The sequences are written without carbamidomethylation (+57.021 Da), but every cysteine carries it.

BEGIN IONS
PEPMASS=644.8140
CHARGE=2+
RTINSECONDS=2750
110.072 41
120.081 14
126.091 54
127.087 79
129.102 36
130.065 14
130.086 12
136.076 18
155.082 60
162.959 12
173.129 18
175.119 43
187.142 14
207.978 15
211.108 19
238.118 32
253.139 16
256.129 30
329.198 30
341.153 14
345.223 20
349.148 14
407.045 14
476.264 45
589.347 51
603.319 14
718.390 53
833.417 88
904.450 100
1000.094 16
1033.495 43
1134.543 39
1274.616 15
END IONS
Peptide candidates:
1. GPTEADELMK[+42.0106]R (99%)
Bond coverage: 9 of 10; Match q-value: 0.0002; Measured neutral mass: 1287.613 Da
Matched peaks: K(ac)-17 immonium 126.091, a2 127.087, b2 155.082, y1 175.119, b3-18 238.118, b3 256.129, y2 345.223, y3 476.264, y4 589.347, y5 718.390, y6 833.417, y7 904.450, y8 1033.495, y9 1134.543

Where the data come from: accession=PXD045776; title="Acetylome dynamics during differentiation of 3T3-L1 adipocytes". The sample under study is from Mus musculus. Experimental condition: strain: 3T3-L1; material: differentiating adipocyte cells; extract: acetyl-lysine peptide immunoaffinity enrichment. The peptides result from digestion with trypsin. The instrument was Q Exactive HF.